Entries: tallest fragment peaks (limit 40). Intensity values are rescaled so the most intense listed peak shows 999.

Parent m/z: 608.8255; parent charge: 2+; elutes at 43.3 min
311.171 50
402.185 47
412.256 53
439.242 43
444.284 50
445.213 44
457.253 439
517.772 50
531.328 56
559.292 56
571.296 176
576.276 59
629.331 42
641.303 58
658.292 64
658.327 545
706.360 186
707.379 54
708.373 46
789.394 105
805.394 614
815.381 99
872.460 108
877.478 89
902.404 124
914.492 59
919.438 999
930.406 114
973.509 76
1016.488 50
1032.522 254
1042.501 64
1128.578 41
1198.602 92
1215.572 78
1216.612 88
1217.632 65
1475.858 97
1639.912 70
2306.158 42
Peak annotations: y8 at 919.44, y7 at 805.39, y6 at 658.33, y4 at 457.25, y9 at 1032.52, y5 at 571.30, y8-NH3 at 902.40, y6-NH3 at 641.30, b4 at 412.26, y4-H2O at 439.24, b6-NH3 at 629.33, y10-NH3 at 1128.58
Call: ALINFSNPQGR, probability 99%
Mods: none | Molecular formula: C53H85N17O16 | Calculated mass: 1215.6360 Da | Share of listed intensity explained: 62% | Bond coverage: 6 of 10 | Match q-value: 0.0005 | Residues whose order the peaks leave open: A1-L2, P8-R11

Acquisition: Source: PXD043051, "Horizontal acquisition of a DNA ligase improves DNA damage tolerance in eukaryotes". The sample originates from Adineta vaga. The sample: material: whole animal soluble protein extract. The peptides come from proteins digested with trypsin. The instrument used was timsTOF Pro.